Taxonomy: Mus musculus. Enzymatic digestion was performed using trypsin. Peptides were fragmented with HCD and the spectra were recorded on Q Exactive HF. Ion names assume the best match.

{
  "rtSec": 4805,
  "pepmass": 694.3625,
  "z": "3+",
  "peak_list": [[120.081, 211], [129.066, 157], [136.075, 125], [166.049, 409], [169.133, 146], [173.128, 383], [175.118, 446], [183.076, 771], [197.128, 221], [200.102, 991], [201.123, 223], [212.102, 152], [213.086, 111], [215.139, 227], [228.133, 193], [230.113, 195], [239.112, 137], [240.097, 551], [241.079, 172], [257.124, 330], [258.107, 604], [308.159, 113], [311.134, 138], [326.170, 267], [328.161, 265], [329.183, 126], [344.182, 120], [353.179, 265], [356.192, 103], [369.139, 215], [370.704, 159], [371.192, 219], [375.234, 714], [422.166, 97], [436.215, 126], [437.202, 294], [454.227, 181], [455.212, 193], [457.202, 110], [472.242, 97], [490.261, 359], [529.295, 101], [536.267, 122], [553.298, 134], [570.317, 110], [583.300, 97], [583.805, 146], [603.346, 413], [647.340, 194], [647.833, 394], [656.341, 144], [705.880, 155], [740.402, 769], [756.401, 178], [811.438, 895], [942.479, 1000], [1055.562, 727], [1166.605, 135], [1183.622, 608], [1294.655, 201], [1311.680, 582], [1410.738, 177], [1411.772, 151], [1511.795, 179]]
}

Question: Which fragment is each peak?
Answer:
mz,ion
942.479,y8
200.102,b2
811.438,y7
183.076,b2-NH3
740.402,y6
1055.562,y9
375.234,y3
1183.622,y10
258.107,int(QE)
1311.680,y11
240.097,int(QE-H2O)
175.118,y1
603.346,y5
647.833,y11-NH3^2
173.128,int(TV-CO)
490.261,y4
257.124,int(QQ)
326.170,int(EIT-H2O)
353.179,int(QEI-H2O)
328.161,b3
215.139,int(IT)
201.123,int(TV)
197.128,int(IT-H2O)
371.192,int(QEI)
1294.655,y11-NH3
230.113,int(QE-CO)
647.340,y11-H2O^2
228.133,int(VQ)
1511.795,y13
756.401,y13^2
1410.738,y12
370.704,y6^2
705.880,y12^2
583.805,y10-NH3^2
656.341,y11^2
311.134,b3-NH3
1166.605,y10-NH3
329.183,int(TVQ)
344.182,int(EIT)
457.202,b4
356.192,int(VQQ)
472.242,int(QEIT)

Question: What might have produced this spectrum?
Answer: AQQEITVQQLMAHLDSIR 0.99

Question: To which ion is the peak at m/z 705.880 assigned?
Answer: m/z 705.880 is assigned as y12^2, that is, the last 12 residues (VQQLMAHLDSIR), charge 2+.